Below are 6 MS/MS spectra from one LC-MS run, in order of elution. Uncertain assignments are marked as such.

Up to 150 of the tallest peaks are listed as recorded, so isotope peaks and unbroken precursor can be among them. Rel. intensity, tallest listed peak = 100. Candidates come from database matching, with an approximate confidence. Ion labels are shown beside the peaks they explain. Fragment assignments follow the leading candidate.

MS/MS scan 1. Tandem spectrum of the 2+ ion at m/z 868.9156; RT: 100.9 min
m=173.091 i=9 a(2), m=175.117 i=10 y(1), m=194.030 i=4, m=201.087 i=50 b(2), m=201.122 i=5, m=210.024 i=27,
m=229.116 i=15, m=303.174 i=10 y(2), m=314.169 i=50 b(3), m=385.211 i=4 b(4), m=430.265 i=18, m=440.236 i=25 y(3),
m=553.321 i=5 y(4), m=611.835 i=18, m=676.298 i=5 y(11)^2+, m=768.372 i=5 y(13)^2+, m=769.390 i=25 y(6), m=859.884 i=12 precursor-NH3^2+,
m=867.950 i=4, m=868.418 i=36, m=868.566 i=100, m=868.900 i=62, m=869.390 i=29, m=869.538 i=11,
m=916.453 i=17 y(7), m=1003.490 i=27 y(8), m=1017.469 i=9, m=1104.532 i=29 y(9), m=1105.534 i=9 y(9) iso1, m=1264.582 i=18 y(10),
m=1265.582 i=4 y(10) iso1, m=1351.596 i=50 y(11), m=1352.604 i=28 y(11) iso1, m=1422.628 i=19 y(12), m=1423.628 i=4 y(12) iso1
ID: AELASC(cam)TSFSELHQR as its M+1 isotope
Probability: 90%
Modifications: carbamidomethylation on C6
Molecular formula: C72H114N22O26S
Calculated mass: 1734.7995 Da
Explained intensity: 55%
Bond coverage: 12 of 14
Protein: Glucans biosynthesis glucosyltransferase H (opgH, Q88D04)
Organism: Pseudomonas putida

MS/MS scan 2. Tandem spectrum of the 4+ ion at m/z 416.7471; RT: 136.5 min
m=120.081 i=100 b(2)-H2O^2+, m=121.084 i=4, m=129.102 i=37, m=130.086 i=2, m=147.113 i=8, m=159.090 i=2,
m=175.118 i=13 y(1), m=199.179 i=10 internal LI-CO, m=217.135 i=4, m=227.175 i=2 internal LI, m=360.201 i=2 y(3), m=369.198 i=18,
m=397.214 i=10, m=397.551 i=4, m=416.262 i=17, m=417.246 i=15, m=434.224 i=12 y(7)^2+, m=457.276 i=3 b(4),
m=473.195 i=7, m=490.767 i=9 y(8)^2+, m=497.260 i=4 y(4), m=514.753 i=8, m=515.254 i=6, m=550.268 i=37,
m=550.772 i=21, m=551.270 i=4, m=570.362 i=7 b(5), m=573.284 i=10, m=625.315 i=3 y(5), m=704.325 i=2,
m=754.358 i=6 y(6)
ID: KQSLIILLEQHGQR as its M+1 isotope
Probability: 99%
Modifications: none
Molecular formula: C73H127N23O21
Calculated mass: 1661.9577 Da
Explained intensity: 44%
Bond coverage: 9 of 13
Protein: Flagellar biosynthesis protein FlgN (PP_4396, Q88EQ7)
Organism: Pseudomonas putida

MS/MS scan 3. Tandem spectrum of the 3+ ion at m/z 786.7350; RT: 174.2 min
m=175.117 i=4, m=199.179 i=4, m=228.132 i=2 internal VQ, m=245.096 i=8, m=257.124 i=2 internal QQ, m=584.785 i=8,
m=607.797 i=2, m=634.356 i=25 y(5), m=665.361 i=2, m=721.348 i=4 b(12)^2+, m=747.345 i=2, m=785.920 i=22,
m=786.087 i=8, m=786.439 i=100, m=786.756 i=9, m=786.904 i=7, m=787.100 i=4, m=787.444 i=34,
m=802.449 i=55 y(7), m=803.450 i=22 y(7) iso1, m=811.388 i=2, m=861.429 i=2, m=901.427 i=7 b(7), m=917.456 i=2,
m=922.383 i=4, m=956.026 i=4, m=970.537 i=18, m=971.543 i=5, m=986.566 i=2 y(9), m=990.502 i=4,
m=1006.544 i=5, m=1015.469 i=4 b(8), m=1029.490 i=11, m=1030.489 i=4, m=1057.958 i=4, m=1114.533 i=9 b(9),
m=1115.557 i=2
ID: LC(cam)HDYIVNVQQAIPAPLNYK as its M+2 isotope
Probability: 40%
Runners-up: LC(cam)HDYIVNVQQ(deam)AIPAPLNYK as its M+1 isotope, probability 15%; LC(cam)HDYIVNVQ(deam)QAIPAPLNYK as its M+1 isotope, probability 15%; IC(cam)HDYIVNVQQAIPAPLNYK as its M+2 isotope, probability 15%

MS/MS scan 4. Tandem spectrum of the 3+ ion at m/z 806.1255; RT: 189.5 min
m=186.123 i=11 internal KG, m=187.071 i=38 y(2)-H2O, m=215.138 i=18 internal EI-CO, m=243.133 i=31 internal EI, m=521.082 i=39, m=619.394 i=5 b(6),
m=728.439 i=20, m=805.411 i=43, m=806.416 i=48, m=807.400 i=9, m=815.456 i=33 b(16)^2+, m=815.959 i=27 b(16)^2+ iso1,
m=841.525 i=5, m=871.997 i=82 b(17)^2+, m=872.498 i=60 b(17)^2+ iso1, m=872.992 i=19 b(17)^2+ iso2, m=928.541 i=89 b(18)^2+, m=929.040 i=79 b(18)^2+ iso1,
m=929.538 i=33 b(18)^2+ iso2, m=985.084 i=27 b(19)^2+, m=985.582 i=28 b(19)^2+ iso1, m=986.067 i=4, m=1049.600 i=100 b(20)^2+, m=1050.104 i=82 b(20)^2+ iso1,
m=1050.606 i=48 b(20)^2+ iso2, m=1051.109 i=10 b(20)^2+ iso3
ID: VVAIHVAKGDRVTPGEILIEIEG as its M+1 isotope
Probability: 90%
Modifications: none
Molecular formula: C108H183N29O33
Calculated mass: 2414.3533 Da
Explained intensity: 83%
Bond coverage: 6 of 22
Protein: Pyruvate carboxylase subunit B (pycB, Q88C37)
Organism: Pseudomonas putida

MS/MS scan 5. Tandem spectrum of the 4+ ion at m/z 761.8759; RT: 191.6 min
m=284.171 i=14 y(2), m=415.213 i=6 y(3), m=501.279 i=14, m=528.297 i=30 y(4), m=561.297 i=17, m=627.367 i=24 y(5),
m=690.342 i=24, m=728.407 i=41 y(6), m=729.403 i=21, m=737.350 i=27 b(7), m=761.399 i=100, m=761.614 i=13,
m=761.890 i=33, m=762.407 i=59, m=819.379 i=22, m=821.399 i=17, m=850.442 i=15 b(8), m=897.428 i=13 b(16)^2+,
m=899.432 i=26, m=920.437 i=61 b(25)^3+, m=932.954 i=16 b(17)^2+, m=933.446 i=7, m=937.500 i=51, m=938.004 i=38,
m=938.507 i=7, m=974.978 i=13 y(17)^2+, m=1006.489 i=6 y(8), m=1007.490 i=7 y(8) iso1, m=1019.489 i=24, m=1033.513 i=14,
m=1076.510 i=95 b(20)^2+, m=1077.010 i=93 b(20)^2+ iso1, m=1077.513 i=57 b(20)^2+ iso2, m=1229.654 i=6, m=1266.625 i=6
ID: DAERPPALEDEATRLEATADYTVLMHK as its M+2 isotope
Probability: 90%
Modifications: none
Molecular formula: C130H208N36O46S
Calculated mass: 3041.4764 Da
Explained intensity: 51%
Bond coverage: 12 of 26
Protein: Peptidoglycan-binding protein CsiV (PP_2147, Q88KZ2)
Organism: Pseudomonas putida

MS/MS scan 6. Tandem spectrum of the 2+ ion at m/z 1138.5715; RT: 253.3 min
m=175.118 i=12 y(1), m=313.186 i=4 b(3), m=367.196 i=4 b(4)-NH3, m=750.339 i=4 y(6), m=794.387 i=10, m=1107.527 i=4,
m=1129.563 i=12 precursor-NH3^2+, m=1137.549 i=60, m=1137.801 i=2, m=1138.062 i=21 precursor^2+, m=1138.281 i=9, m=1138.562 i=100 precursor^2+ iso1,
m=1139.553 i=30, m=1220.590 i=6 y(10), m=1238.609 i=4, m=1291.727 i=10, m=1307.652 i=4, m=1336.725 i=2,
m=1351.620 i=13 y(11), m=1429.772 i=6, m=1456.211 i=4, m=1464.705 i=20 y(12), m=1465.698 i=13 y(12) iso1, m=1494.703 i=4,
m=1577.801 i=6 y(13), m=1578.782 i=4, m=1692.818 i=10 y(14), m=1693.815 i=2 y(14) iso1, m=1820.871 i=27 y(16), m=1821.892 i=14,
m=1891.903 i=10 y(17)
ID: QALAAGADIIMLDELSLDEMR as its M+1 isotope
Probability: 99%
Modifications: none
Molecular formula: C96H163N25O34S2
Calculated mass: 2274.1236 Da
Explained intensity: 62%
Bond coverage: 10 of 20
Protein: Probable nicotinate-nucleotide pyrophosphorylase [carboxylating] (nadC, Q88PR1)
Organism: Pseudomonas putida

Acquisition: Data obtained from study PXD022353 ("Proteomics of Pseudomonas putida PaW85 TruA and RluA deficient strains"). The biological source of the sample is Pseudomonas putida KT2440. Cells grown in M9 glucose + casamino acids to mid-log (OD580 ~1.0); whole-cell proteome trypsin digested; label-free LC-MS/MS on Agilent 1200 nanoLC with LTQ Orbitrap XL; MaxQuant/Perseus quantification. Sample conditions: strain: PaW85 (KT2440 isogenic); material: whole cells; genotype: rluA deletion; medium: M9 glucose + casamino acids; time: mid-log phase. Enzymatic digestion was performed using trypsin. Measured on LTQ Orbitrap XL.